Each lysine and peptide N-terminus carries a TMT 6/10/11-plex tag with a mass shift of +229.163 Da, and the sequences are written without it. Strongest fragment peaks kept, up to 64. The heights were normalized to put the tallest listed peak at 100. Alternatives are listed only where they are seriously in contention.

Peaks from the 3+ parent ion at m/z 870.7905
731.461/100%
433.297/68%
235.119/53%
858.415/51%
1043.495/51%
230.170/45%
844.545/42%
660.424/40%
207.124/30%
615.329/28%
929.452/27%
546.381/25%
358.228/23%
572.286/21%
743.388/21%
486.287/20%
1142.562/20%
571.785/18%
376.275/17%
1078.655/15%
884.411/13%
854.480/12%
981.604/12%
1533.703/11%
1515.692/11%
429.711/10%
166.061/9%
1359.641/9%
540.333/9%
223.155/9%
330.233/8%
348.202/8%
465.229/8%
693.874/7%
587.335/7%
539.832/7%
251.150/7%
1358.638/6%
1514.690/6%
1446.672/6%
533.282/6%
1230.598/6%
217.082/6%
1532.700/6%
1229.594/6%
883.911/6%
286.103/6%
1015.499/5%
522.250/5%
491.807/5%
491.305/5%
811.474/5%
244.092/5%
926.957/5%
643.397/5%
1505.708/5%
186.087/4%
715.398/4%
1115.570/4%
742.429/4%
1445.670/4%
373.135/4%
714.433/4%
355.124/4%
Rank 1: QQEQDANVSESSPHIANIGK
Match confidence: 99%
PTMs: only the fixed ones | Elemental formula: C104[13C]8H182N30[15N]2O39 | Theoretical neutral mass: 2609.3451 Da | Mass error: +1.7 ppm | Bonds covered: 19 of 19 | Protein: F-actin-capping protein subunit beta (cpb, P48603) | Location: 196-215 | Taxon: Drosophila melanogaster | Residues the ladder does not order: none
Peak labels: [(376.275, "y1 +K"), (433.297, "y2 +G"), (546.381, "y3 +I"), (660.424, "y4 +N"), (731.461, "y5 +A"), (844.545, "y6 +I"), (981.604, "y7 +H"), (491.305, "y7²⁺"), (1078.655, "y8 +P"), (539.832, "y8²⁺"), (358.228, "b1 +Q"), (486.287, "b2 +Q"), (615.329, "b3 +E"), (743.388, "b4 +Q"), (858.415, "b5 +D"), (929.452, "b6 +A"), (1043.495, "b7 +N"), (1142.562, "b8 +V"), (1229.594, "b9 +S"), (1358.638, "b10 +E"), (1445.670, "b11 +S"), (1532.700, "b12 +S"), (883.911, "b14²⁺ +PH"), (643.397, "y4-NH3"), (714.433, "y5-NH3"), (1514.690, "b12-H2O"), (330.233, "a1"), (587.335, "a3"), (715.398, "a4"), (1015.499, "a7"), (186.087, "internal AN"), (207.124, "internal PH-CO"), (217.082, "internal SE"), (223.155, "internal HI-CO"), (235.119, "internal PH"), (244.092, "internal QD"), (251.150, "internal HI"), (348.202, "internal PHI"), (355.124, "internal EQD-H2O"), (373.135, "internal EQD"), (533.282, "internal PHIAN"), (230.170, "cleaved tag"), (491.807, "y7²⁺ isotope"), (540.333, "y8²⁺ isotope"), (1230.598, "b9 isotope"), (1359.641, "b10 isotope"), (1446.672, "b11 isotope"), (1515.692, "b12-H2O isotope")]

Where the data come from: Derived from Drosophila melanogaster. The sample: run type: fraction series; strain: w1118; material: thorax (skeletal muscle), male; mixed conditions: age 1 week and 8 weeks; fraction: 7. Protease: trypsin. For these measurements the instrument was Orbitrap Fusion and fragmentation was done by HCD.